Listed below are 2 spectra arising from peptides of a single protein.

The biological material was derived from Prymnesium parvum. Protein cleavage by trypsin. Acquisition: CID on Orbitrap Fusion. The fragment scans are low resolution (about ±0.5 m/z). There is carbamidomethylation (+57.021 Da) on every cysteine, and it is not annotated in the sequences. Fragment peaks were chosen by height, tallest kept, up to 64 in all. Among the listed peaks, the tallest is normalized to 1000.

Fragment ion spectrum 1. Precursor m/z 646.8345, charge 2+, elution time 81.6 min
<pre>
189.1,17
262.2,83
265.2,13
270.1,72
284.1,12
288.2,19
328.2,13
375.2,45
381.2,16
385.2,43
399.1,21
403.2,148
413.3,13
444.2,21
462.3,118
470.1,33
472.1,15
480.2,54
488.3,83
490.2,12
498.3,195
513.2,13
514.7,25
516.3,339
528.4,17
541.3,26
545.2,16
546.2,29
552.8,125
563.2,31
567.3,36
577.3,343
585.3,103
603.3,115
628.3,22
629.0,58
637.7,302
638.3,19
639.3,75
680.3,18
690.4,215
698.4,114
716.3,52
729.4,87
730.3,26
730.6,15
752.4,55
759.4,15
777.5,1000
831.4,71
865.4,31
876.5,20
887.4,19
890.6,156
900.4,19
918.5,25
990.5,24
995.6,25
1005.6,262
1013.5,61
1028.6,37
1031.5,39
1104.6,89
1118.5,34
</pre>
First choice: STVDISIDSLSR
Probability: 99%
Not ruled out: none
Labelled peaks: {"777.5": "y7+", "577.3": "y5+", "516.3": "b5+", "637.7": "parent-H2O++", "1005.6": "y9+", "690.4": "y6+", "498.3": "b5-H2O+", "890.6": "y8+", "403.2": "b4+", "552.8": "y10++", "462.3": "y4+", "603.3": "b6+", "698.4": "b7-H2O+", "585.3": "b6-H2O+", "1104.6": "y10+", "488.3": "a5+", "262.2": "y2+", "270.1": "b3-H2O+", "831.4": "b8+", "1013.5": "b10-H2O+", "716.3": "b7+", "385.2": "b4-H2O+", "1031.5": "b10+", "1118.5": "b11+", "918.5": "b9+", "444.2": "y4-H2O+", "900.4": "b9-H2O+", "189.1": "b2+"}

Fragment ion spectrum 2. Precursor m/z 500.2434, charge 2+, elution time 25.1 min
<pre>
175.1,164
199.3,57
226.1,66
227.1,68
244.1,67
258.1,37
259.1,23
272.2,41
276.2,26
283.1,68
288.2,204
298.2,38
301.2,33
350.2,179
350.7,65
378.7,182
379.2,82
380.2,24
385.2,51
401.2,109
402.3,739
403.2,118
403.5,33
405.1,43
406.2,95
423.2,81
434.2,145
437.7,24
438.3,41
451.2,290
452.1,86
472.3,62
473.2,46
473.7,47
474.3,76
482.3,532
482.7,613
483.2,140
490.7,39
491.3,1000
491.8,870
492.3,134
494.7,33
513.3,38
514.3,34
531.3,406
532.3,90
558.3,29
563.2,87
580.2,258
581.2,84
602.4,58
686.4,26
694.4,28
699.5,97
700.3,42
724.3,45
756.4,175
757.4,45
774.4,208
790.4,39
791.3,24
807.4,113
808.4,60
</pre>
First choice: ENGPAENLR
Probability: 99%
Not ruled out: none
Labelled peaks: {"491.3": "parent-H2O++", "402.3": "y3+", "531.3": "y4+", "451.2": "b5-H2O+", "580.2": "b6-H2O+", "288.2": "y2+", "378.7": "y7++", "350.2": "y6++", "756.4": "y7+", "175.1": "y1+", "403.2": "y3+ iso1", "807.4": "b8-H2O+", "699.5": "y6+", "532.3": "y4+ iso1", "452.1": "b5-H2O+ iso1", "581.2": "b6-H2O+ iso1", "227.1": "b2-NH3+", "283.1": "b3-H2O+", "244.1": "b2+", "226.1": "b2-H2O+", "385.2": "y3-NH3+", "757.4": "y7+ iso1", "700.3": "y6+ iso1", "513.3": "y4-H2O+", "301.2": "b3+", "694.4": "b7-H2O+"}

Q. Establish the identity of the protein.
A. Enoyl reductase (ER) domain-containing protein (AB1Y20_014474, A0AB34IGV4).

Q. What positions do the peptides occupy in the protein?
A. ENGPAENLR (302-310), STVDISIDSLSR (530-541).

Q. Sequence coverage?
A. Coverage by residue: 21 of 634 (3%).